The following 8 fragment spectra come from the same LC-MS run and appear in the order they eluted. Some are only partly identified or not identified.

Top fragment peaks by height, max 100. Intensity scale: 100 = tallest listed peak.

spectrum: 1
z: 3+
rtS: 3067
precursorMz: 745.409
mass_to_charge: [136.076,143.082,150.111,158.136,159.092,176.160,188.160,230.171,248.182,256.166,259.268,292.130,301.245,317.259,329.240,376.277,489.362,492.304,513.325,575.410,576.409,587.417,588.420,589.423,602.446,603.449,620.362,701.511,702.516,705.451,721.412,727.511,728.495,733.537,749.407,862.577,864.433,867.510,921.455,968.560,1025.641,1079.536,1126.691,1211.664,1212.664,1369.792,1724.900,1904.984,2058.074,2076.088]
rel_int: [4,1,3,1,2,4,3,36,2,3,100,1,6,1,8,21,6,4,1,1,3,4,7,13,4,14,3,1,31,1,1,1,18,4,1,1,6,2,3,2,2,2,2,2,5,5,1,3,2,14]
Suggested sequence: (+229.16)-VYQEN(+0.98)GWTYEK(+229.16)K(+229.16) as its M+1 isotope
Match probability: 90%
Calculated mass: 2232.2035 Da; Share of listed intensity explained: 31%; From protein: Uncharacterized protein YitL (yitL, O06747); Protein positions: 287-298; Order not shown by the fragments: none
Assigned peaks: y1 at 376.277, y2 at 733.537, y3 at 862.577, y4 at 1025.641, y4(2+) at 513.325, y5 at 1126.691, y7 at 1369.792, y11 at 1904.984, b1 at 329.240, b2 at 492.304, b3 at 620.362, b4 at 749.407, b5 at 864.433, b6 at 921.455, y10-NH3 at 1724.900, a1 at 301.245, a4 at 721.412, imm. Y at 136.076, imm. W at 159.092, whole tag at 230.171

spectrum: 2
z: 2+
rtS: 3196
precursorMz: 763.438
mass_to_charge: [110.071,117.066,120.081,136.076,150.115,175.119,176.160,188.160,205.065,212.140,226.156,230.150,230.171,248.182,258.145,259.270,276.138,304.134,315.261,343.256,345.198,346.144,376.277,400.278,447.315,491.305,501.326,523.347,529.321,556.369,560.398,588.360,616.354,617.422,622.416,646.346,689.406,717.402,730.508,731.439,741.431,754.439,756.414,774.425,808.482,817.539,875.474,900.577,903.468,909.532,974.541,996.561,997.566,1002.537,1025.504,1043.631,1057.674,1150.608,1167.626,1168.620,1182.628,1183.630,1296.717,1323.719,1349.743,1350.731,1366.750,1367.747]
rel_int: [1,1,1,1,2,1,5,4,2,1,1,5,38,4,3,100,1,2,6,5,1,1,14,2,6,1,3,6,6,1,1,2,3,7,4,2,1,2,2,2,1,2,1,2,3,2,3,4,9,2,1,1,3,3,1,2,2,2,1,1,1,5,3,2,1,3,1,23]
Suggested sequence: (+229.16)-IGESTGEVFK(+229.16) as its M+1 isotope
Match probability: 99%
Calculated mass: 1523.8601 Da; Share of listed intensity explained: 38%; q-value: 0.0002; From protein: Uncharacterized membrane protein YlbC (ylbC, O34586); Protein positions: 124-133; Order not shown by the fragments: none
Assigned peaks: y1 at 376.277, y2 at 523.347, y3 at 622.416, y5 at 808.482, y6 at 909.532, y7 at 996.561, y9 at 1182.628, b1 at 343.256, b2 at 400.278, b3 at 529.321, b4 at 616.354, b5 at 717.402, b6 at 774.425, b7 at 903.468, b8 at 1002.537, b6-H2O at 756.414, a1 at 315.261, a3 at 501.326, a4 at 588.360, a5 at 689.406, a7 at 875.474, a8 at 974.541, imm. F at 120.081, whole tag at 230.171, y7 iso1 at 997.566, y9 iso1 at 1183.630

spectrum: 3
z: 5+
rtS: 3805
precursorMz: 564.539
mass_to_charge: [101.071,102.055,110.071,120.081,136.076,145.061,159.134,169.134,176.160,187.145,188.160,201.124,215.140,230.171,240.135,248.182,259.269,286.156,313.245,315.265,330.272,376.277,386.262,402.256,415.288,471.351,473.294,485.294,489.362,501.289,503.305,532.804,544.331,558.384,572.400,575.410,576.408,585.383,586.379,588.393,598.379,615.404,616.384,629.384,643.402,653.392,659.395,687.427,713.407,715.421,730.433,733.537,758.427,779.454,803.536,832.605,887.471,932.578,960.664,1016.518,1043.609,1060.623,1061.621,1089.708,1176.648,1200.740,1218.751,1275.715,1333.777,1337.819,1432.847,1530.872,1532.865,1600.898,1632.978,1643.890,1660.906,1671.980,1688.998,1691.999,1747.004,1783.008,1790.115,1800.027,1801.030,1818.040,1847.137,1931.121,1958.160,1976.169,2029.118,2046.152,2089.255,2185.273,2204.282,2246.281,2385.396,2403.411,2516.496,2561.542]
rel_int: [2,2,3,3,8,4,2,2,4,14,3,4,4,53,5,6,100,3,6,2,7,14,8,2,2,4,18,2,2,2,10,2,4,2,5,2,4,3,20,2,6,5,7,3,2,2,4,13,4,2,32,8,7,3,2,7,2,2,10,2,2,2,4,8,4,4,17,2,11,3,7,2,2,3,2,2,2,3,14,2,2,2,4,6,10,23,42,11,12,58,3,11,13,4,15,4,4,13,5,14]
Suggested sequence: none found

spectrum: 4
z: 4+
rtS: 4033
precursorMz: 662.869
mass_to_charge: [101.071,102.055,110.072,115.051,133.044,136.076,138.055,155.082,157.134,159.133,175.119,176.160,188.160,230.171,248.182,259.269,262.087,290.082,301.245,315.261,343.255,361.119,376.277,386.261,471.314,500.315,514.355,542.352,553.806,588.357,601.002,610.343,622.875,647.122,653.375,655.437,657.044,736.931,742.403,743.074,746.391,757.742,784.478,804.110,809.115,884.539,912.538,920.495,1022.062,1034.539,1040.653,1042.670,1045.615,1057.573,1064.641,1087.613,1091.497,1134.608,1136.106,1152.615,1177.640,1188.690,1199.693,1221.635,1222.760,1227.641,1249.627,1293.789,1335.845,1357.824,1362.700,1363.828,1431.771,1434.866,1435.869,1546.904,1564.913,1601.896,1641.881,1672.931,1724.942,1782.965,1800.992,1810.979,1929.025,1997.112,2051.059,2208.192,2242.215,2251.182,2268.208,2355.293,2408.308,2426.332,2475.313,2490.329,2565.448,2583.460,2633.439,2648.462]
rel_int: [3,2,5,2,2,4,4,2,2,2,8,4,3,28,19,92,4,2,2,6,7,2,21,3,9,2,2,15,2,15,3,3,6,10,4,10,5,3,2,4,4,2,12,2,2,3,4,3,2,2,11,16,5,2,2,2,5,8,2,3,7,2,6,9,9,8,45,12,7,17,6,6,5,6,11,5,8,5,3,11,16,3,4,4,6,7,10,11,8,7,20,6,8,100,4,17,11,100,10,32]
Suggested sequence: (+229.16)-LQALEQAEDLPM(+15.99)PK(+229.16)PDK(+229.16) and a sodium ion in place of a proton (+21.982 Da), position not fixed by the fragments
Match probability: 90%
From protein: Iron-sulfur cluster assembly protein SufD (sufD, O32165); Protein positions: 32-48
Assigned peaks: y1 at 376.277, y3 at 588.357, y5 at 1042.670, b1 at 343.255, b2 at 471.314, b3 at 542.352, b4 at 655.437, b5 at 784.478, b6 at 912.538, b8 at 1134.608, b9 at 1249.627, b10 at 1362.700, y7-CH4SO at 1222.760, y8-CH4SO at 1335.845, y10-CH4SO at 1601.896, y11-CH4SO at 1672.931, y12-CH4SO at 1800.992, y16-CH4SO at 2242.215, b14-CH4SO at 1997.112, b14-H2O(2+) at 1022.062, a1 at 315.261, a3 at 514.355, a6 at 884.539, a9 at 1221.635, precursor at 2648.462, imm. Q at 101.071, imm. E at 102.055, whole tag at 230.171

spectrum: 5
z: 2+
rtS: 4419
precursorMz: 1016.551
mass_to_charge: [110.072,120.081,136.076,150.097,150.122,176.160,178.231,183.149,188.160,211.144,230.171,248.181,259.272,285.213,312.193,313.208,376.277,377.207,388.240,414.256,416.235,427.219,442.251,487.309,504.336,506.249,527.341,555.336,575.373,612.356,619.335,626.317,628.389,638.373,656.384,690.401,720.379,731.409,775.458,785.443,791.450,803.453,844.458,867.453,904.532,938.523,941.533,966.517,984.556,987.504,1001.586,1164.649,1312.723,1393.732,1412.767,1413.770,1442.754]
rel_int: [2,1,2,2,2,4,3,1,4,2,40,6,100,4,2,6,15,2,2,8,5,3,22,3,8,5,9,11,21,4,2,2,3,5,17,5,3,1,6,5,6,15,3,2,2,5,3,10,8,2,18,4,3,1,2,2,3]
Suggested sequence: (+229.16)-M(+15.99)EITFYPLTDAQK(+229.16) as its M+1 isotope
Match probability: 99%
Calculated mass: 2030.0800 Da; Share of listed intensity explained: 53%; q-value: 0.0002; From protein: Surfactin synthase subunit 1 (srfAA, P27206); Protein positions: 1-13; Order not shown by the fragments: none
Assigned peaks: y1 at 376.277, y2 at 504.336, y3 at 575.373, y4 at 690.401, y5 at 791.450, y6 at 904.532, y7 at 1001.586, y8 at 1164.649, y10 at 1412.767, b1 at 377.207, b2 at 506.249, b3 at 619.335, b4 at 720.379, b5 at 867.453, y2-NH3 at 487.309, y7-NH3 at 984.556, b2-CH4SO at 442.251, b3-CH4SO at 555.336, b4-CH4SO at 656.384, b5-CH4SO at 803.453, b6-CH4SO at 966.517, internal-PLT at 312.193, internal-PLTD at 427.219, internal-PLTDAQ at 626.317, imm. F at 120.081, imm. Y at 136.076, whole tag at 230.171, y10 iso1 at 1413.770

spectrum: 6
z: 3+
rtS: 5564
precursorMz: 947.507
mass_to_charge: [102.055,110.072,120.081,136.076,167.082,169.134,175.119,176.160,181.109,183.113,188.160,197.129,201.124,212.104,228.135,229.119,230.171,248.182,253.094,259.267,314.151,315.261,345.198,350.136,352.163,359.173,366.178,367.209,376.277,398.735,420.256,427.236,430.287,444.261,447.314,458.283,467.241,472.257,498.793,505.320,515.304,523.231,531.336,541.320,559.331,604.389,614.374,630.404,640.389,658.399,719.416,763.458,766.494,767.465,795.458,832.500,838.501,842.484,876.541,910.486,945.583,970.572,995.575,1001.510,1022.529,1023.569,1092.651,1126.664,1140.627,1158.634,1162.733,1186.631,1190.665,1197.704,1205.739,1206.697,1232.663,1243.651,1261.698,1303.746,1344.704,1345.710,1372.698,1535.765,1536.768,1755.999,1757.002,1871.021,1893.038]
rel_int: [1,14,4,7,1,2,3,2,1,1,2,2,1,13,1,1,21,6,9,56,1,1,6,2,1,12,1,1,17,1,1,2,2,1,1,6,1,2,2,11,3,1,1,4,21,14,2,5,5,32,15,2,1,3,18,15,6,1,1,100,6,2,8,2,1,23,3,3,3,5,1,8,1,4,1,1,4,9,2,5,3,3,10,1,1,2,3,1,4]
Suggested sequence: (+229.16)-DITVHDLYGEYPNFIIDVEK(+229.16) as its M+2 isotope
Match probability: 99%
Calculated mass: 2837.4893 Da; Share of listed intensity explained: 76%; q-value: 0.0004; From protein: Uncharacterized NAD(P)H oxidoreductase YrkL (yrkL, P54439); Protein positions: 30-49; Order not shown by the fragments: none
Assigned peaks: y1 at 376.277, y2 at 505.320, y3 at 604.389, y4 at 719.416, y5 at 832.500, y6 at 945.583, y7 at 1092.651, y8 at 1206.697, y9 at 1303.746, y15(2+) at 1022.529, b1 at 345.198, b2 at 458.283, b3 at 559.331, b4 at 658.399, b5 at 795.458, b6 at 910.486, b7 at 1023.569, b8 at 1186.631, b9 at 1243.651, b10 at 1372.698, b11 at 1535.765, b3-H2O at 541.320, b4-H2O at 640.389, a2 at 430.287, a3 at 531.336, a4 at 630.404, a5 at 767.465, a7 at 995.575, a8 at 1158.634, a10 at 1344.704, internal-TV-H2O at 183.113, internal-TV at 201.124, internal-PN at 212.104, internal-DL at 229.119, internal-HD at 253.094, internal-YGE at 350.136, internal-VHD at 352.163, internal-PNF at 359.173, internal-HDL at 366.178, internal-PNFI at 472.257, imm. E at 102.055, imm. H at 110.072, imm. F at 120.081, imm. Y at 136.076, whole tag at 230.171, a10 iso1 at 1345.710, b11 iso1 at 1536.768

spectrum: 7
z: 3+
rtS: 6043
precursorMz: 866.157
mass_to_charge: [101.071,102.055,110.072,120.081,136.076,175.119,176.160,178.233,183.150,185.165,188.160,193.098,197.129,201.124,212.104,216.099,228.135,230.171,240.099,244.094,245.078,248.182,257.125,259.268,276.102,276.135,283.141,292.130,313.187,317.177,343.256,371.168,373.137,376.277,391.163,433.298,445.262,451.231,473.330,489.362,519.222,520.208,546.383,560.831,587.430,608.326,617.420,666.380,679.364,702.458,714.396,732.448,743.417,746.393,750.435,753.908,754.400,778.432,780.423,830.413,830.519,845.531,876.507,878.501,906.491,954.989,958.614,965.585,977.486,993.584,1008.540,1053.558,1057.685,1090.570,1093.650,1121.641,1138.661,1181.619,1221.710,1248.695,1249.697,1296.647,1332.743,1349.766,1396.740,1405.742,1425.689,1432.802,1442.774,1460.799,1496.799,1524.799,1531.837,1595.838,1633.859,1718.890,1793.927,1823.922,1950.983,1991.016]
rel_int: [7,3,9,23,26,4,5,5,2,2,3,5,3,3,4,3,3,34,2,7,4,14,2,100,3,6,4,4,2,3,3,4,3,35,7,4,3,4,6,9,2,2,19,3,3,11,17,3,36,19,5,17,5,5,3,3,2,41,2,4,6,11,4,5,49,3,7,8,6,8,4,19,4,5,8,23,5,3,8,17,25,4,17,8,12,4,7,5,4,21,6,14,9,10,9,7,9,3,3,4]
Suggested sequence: (+229.16)-NTYAVQFQDEIVLIDAGIK(+229.16) as its M+1 isotope
Match probability: 99%
Calculated mass: 2594.4361 Da; Share of listed intensity explained: 43%; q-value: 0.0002; From protein: Ribonuclease J1 (rnjA, Q45493); Protein positions: 23-41; Order not shown by the fragments: N1-T2
Assigned peaks: y1 at 376.277, y2 at 489.362, y3 at 546.383, y4 at 617.420, y5 at 732.448, y6 at 845.531, y7 at 958.614, y8 at 1057.685, b2 at 445.262, b3 at 608.326, b4 at 679.364, b5 at 778.432, b6 at 906.491, b7 at 1053.558, b8 at 1181.619, b9 at 1296.647, b10 at 1425.689, a5 at 750.435, a6 at 878.501, internal-DAG at 244.094, internal-QDE at 373.137, internal-FQD at 391.163, internal-QFQD at 519.222, internal-FQDE at 520.208, imm. Q at 101.071, imm. E at 102.055, imm. F at 120.081, imm. Y at 136.076, whole tag at 230.171

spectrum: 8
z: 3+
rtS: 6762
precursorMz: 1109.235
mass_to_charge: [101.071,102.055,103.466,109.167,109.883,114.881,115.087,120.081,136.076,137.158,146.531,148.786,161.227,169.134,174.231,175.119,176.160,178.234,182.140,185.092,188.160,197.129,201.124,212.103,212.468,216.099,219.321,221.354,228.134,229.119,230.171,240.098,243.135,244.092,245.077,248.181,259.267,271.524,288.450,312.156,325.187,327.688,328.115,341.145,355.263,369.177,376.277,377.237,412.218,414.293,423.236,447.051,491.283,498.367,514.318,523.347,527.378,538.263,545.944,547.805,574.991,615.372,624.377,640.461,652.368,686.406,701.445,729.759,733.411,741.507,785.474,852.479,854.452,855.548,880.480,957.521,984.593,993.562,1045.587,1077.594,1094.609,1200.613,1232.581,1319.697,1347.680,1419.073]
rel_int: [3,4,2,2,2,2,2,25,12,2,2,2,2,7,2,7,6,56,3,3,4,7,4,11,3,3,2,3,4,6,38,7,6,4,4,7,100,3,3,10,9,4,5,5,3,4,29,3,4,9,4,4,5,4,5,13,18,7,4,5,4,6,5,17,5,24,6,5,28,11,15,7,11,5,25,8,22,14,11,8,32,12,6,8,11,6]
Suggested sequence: (+229.16)-FNIEFITPVDGAFLEYEQQSEN(+0.98)FK(+229.16) as its M+1 isotope
Match probability: 65%
Close rivals: (+229.16)-FNIEFITPVDGAFLEYEQQSENFK(+229.16) as its M+2 isotope - 20%
A deamidated peptide is hard to tell from a heavier isotope of the unmodified one.
From protein: DNA-directed RNA polymerase subunit epsilon (rpoY, O31718); Protein positions: 42-65
Assigned peaks (top candidate): y1 at 376.277, y2 at 523.347, y5 at 854.452, b1 at 377.237, b2 at 491.283, b4 at 733.411, b5 at 880.480, b6 at 993.562, b7 at 1094.609, b7-NH3 at 1077.594, a5 at 852.479, internal-DGA at 244.092, internal-PVD at 312.156, internal-PVDG at 369.177, imm. Q at 101.071, imm. E at 102.055, imm. F at 120.081, imm. Y at 136.076, whole tag at 230.171

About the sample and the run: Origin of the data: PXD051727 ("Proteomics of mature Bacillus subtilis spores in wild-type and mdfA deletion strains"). Sample source (organism): Bacillus subtilis PY79. Sample conditions: strain: PY79; material: mature spores; extract: high pH reversed-phase peptide fraction; fraction: 4. Digestion: trypsin. Acquisition instrument: Orbitrap Fusion.